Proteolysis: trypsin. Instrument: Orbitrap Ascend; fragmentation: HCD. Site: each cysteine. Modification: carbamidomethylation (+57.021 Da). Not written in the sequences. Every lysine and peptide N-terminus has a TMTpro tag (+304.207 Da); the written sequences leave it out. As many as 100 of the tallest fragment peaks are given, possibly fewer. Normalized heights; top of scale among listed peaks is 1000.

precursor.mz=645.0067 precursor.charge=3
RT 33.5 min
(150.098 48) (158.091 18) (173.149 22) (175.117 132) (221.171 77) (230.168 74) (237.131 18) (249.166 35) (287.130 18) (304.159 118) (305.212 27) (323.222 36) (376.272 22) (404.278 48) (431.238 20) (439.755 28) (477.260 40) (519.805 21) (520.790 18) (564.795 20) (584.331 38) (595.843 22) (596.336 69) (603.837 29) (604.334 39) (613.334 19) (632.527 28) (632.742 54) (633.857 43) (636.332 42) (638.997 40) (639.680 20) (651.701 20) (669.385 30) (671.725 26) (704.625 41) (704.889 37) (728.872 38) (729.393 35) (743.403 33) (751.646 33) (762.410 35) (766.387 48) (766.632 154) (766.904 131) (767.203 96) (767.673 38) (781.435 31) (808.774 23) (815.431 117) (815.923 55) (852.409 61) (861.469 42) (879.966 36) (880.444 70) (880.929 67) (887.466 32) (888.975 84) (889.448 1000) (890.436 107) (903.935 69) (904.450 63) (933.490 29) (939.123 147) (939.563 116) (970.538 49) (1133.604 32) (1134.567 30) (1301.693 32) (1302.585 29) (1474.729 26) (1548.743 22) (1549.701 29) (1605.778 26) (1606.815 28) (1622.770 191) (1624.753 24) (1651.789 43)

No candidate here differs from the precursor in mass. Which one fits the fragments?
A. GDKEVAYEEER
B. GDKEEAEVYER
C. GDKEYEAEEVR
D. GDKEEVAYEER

Candidate D.

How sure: 0.99
Fragment annotation: y1-NH3+ 158.091; y1+ 175.117; y2-NH3+ 287.130; y2+ 304.159; whole tag 305.212; b2+ 477.260; b4++ 519.805; b5++ 584.331; b6++ 633.857; parent-H2O+++ 638.997; b7++ 669.385; y9++ 728.872; y6+ 766.387; b9++ 815.431; b10++ 879.966